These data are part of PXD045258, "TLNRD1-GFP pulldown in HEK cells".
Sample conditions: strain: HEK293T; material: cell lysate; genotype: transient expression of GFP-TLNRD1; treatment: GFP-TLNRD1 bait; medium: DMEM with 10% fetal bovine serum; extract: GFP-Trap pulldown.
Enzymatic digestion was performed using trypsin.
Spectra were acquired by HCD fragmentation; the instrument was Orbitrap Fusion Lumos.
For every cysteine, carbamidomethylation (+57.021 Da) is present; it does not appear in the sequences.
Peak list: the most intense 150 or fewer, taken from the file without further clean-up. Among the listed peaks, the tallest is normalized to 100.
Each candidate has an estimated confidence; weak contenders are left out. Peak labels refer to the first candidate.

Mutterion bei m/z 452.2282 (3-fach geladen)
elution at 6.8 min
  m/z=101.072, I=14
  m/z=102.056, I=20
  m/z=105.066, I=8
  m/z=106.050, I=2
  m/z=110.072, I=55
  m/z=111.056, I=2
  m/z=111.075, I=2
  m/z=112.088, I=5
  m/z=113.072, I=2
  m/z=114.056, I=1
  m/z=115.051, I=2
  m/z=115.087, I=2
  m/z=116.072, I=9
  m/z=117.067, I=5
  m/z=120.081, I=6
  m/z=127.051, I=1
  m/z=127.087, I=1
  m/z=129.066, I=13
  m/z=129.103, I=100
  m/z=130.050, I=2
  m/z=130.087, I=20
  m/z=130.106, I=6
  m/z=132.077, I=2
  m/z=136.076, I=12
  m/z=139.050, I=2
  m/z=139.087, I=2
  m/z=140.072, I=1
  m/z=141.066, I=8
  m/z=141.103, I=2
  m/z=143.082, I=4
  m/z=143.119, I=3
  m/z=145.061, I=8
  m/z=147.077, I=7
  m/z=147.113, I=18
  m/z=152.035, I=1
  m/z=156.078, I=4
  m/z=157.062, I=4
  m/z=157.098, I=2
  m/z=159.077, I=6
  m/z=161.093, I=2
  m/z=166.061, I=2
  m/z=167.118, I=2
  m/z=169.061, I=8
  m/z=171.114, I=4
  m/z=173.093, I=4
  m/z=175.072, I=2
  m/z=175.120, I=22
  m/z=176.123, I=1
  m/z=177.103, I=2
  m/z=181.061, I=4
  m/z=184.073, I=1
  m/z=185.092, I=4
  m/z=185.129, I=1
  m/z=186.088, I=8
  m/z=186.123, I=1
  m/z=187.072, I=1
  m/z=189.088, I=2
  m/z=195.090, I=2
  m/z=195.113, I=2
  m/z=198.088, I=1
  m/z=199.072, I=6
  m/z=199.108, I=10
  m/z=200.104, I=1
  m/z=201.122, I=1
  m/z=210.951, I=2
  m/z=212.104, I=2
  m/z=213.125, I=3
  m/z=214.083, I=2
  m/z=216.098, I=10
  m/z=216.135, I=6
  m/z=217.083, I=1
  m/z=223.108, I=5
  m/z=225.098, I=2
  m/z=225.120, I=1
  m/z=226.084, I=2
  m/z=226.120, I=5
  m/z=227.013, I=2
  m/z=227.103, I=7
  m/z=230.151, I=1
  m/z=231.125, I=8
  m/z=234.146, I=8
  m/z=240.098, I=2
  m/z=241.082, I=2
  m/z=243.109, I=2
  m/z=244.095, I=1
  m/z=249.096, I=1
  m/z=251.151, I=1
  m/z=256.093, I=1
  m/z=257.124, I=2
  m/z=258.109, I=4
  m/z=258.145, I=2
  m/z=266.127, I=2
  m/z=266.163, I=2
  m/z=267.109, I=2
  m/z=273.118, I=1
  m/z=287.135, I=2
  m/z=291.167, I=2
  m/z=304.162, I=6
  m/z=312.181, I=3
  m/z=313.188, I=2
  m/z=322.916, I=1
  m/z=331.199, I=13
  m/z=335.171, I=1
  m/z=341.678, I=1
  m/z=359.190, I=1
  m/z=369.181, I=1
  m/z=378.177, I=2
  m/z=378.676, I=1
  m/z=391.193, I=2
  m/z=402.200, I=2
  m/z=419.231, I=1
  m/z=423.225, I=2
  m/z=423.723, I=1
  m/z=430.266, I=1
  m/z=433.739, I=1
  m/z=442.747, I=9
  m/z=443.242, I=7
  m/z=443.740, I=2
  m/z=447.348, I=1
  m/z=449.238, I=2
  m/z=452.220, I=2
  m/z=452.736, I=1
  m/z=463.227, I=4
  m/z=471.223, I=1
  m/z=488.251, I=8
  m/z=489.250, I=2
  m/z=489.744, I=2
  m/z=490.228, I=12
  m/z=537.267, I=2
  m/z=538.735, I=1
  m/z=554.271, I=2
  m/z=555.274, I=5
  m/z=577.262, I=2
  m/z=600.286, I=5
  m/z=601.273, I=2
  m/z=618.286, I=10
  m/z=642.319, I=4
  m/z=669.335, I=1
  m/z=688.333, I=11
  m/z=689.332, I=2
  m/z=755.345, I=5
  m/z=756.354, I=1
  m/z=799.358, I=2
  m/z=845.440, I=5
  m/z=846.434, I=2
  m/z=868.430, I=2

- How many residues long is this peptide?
  Peptide length = 11 residues.

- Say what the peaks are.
  175.120  y1
304.162  y2
490.228  y4
618.286  y5
755.345  y6
378.177  y6++
868.430  y7
230.151  b2
359.190  b3
287.135  y2-NH3
489.744  y8-H2O++
213.125  b2-NH3
331.199  a3
101.072  immonium Q
102.056  immonium E
110.072  immonium H
112.088  immonium R-NH3
111.075  immonium H M+1
176.123  y1 M+1
378.676  y6++ M+1
756.354  y6 M+1

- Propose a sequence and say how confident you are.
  {"TKEQIHQGEER": "99%"}